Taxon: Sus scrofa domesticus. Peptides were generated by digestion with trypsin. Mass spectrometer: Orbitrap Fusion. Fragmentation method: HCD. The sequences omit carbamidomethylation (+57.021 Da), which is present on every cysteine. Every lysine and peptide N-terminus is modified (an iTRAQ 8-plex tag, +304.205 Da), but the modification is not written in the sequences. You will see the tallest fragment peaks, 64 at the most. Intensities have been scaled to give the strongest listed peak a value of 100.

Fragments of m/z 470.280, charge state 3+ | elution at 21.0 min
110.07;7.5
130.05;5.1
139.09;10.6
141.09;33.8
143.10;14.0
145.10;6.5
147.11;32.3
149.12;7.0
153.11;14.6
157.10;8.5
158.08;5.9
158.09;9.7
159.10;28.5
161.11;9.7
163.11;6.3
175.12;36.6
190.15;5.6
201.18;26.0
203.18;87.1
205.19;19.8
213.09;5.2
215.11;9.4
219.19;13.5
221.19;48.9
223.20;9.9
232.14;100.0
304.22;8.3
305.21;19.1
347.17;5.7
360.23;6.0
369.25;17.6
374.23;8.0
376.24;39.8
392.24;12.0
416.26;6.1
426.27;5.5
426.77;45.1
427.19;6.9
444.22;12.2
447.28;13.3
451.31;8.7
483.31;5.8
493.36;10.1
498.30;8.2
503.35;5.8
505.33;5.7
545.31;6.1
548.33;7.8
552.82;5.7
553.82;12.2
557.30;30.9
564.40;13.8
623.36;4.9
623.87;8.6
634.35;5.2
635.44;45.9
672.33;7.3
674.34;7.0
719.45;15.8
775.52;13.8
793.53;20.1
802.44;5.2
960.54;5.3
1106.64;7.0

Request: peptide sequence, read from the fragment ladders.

Given a precursor m/z of 470.280 and a charge of 3+, the neutral mass equals 1407.818 Da.

y ladder (C-terminus first), start = water + proton (19.018):
y1 175.12: +156.10 = R
y2 232.14: +57.02 = G
y3 347.17: +115.03 = D
y4 444.22: +97.05 = P
y5 557.30: +113.08 = L/I
y6 672.33: +115.03 = D
How far from the last y ion to MH+? 736.50 = K(+304.21) with the terminal +304.21

KDLPDGR is the matched peptide, and its calculated mass is 1407.830 Da. The masses do not tell L from I, so that choice is not read from the ladders.

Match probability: 99%
Annotation: y1-NH3 at 158.09 | y1 at 175.12 | y2-NH3 at 215.11 | y2 at 232.14 | y3 at 347.17 | b1++ at 369.25 | b2++ at 426.77 | y4-NH3 at 427.19 | y4 at 444.22 | b3++ at 483.31 | y5 at 557.30 | y6 at 672.33